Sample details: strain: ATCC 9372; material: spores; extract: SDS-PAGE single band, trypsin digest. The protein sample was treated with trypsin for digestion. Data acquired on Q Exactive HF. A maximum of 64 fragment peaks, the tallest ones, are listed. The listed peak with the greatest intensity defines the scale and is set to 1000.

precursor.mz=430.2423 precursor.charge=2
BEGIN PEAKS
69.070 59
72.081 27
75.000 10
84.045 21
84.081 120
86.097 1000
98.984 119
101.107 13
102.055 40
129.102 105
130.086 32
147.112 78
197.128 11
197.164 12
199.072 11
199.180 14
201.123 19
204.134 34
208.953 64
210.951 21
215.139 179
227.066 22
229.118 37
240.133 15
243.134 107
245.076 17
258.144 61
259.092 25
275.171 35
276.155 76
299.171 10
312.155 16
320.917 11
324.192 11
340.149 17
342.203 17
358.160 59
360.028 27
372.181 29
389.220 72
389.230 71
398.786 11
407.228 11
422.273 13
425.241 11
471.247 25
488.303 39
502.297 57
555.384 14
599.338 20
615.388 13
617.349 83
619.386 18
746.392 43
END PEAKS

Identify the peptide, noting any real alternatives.
- IEEVIEK | 99%

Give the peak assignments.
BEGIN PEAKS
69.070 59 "?"
72.081 27 "imm(V)"
75.000 10 "?"
84.045 21 "imm(E-H2O)"
84.081 120 "imm(K-NH3)"
86.097 1000 "imm(L/I)"
98.984 119 "?"
101.107 13 "imm(K)"
102.055 40 "imm(E)"
129.102 105 "y(1)-H2O"
130.086 32 "y(1)-NH3"
147.112 78 "y(1)"
197.128 11 "?"
197.164 12 "?"
199.072 11 "?"
199.180 14 "?"
201.123 19 "int. EV-CO"
204.134 34 "?"
208.953 64 "?"
210.951 21 "?"
215.139 179 "a(2)"
227.066 22 "?"
229.118 37 "int. EV"
240.133 15 "?"
243.134 107 "b(2)"
245.076 17 "?"
258.144 61 "y(2)-H2O"
259.092 25 "int. EE"
275.171 35 "?"
276.155 76 "y(2)"
299.171 10 "?"
312.155 16 "?"
320.917 11 "?"
324.192 11 "int. EVI-H2O"
340.149 17 "int. EEV-H2O"
342.203 17 "int. EVI"
358.160 59 "int. EEV"
360.028 27 "?"
372.181 29 "?"
389.220 72 "?"
389.230 71 "?"
398.786 11 "?"
407.228 11 "?"
422.273 13 "?"
425.241 11 "?"
471.247 25 "b(4)"
488.303 39 "y(4)"
502.297 57 "?"
555.384 14 "?"
599.338 20 "y(5)-H2O"
615.388 13 "?"
617.349 83 "y(5)"
619.386 18 "?"
746.392 43 "y(6)"
END PEAKS

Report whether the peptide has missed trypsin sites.
Zero.